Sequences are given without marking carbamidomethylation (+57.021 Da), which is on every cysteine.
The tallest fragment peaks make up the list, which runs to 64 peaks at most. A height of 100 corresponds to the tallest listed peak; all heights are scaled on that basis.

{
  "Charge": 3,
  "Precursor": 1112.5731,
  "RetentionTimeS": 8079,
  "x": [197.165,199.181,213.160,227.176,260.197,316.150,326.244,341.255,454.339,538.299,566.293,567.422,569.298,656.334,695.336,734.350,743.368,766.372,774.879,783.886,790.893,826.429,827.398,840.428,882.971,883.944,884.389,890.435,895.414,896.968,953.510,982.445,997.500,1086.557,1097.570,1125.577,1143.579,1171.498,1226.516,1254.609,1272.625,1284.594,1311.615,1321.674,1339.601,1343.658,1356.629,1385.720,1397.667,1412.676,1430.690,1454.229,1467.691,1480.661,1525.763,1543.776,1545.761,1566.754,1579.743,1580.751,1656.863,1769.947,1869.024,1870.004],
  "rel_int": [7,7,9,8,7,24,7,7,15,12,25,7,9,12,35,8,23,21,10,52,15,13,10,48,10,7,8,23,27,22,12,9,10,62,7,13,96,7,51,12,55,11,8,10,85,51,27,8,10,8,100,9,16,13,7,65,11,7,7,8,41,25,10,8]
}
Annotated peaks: y2 +LK (260.197), y5 +GHD (569.298), y6 +S (656.334), y7 +S (743.368), y8 +F (890.435), y10 +PV (1086.557), y11 +G (1143.579), y12 +E (1272.625), y13 +A (1343.658), y14 +S (1430.690), y15 +I (1543.776), y16 +I (1656.863), y17 +I (1769.947), y18 +V (1869.024), y26++ (1385.720), y27++ +H (1454.229), b3 +SDI (316.150), b5 +LH (566.293), b6 +E (695.336), b7 +A (766.372), b8 +E (895.414), b9 +S (982.445), b11 +ED (1226.516), b12 +L (1339.601), b13 +K (1467.691), b13++ (734.350), b14 +V (1566.754), b14++ (783.886), b15++ +I (840.428), b16++ +I (896.968), b17++ +I (953.510), b21++ (1125.577), y12-H2O (1254.609), y14-H2O (1412.676), y15-H2O (1525.763), b14-H2O++ (774.879), a5 (538.299), int(IL-CO) (199.181), int(VI) (213.160), int(IL) (227.176), int(VII) (326.244), int(LKV) (341.255), int(LKVI) (454.339)
Best candidate: SDILHEAESEDLKVIIISAEGPVFSSGHDLK (confidence 99%)
Chemical formula: C147H235N37O51
Calculated mass: 3334.6933 Da
Matched intensity: 84%
Backbone bonds with an ion: 23 of 30
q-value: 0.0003
Organism: Rattus norvegicus

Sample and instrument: The sample is from Rattus norvegicus. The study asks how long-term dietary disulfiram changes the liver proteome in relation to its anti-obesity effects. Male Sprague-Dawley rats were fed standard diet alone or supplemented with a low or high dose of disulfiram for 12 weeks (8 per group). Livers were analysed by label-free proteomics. Sample conditions: strain: Sprague-Dawley; material: liver; treatment: none (standard diet alone); dose: 0 mg/kg body weight; medium: standard diet; time: 12 weeks. The protein sample was treated with trypsin for digestion. Acquisition details: instrument Q Exactive, fragmentation HCD.